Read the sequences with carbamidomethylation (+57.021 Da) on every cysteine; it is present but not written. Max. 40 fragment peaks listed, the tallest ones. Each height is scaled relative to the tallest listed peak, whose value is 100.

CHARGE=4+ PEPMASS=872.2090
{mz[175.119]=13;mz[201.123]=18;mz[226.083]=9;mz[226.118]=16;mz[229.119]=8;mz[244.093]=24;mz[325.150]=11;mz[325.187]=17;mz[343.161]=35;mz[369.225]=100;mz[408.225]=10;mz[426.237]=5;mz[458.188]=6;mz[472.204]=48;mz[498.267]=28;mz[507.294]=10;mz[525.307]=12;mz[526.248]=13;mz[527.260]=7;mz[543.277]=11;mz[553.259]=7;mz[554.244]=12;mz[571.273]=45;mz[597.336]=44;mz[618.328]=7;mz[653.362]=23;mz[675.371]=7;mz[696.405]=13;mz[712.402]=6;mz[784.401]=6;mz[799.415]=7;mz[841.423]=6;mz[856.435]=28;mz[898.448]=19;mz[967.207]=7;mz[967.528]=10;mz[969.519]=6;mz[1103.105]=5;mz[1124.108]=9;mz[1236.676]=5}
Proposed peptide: DLNEVPQVTVQ[+0.9840]PASTVQKPGGTVILGCVVEPPR, probability 25% or DLNEVPQVTVQPASTVQ[+0.9840]KPGGTVILGCVVEPPR, probability 25% or DLNEVPQ[+0.9840]VTVQPASTVQKPGGTVILGCVVEPPR, probability 20% or DLNEVPQVTVQPASTVQKPGGTVILGCVVEPPR via the M+1 peak, probability 15%
Organism: Homo sapiens
Marked peaks, assuming the first:
| m/z | ion |
|---|---|
| 175.119 | y1 |
| 201.123 | a2 |
| 226.083 | internal NE-H2O |
| 226.118 | internal PQ |
| 229.119 | b2 |
| 244.093 | internal NE |
| 325.150 | b3-H2O |
| 325.187 | internal VPQ |
| 343.161 | b3 |
| 369.225 | y3 |
| 426.237 | internal PQVT |
| 472.204 | b4 |
| 498.267 | y4 |
| 525.307 | internal PQVTV |
| 543.277 | a5 |
| 553.259 | b5-H2O |
| 554.244 | b5-NH3 |
| 571.273 | b5 |
| 597.336 | y5 |
| 696.405 | y6 |
| 856.435 | y7 |
| 1236.676 | y24-H2O²⁺ |

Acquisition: Sample from Homo sapiens. Fragmentation was carried out by HCD.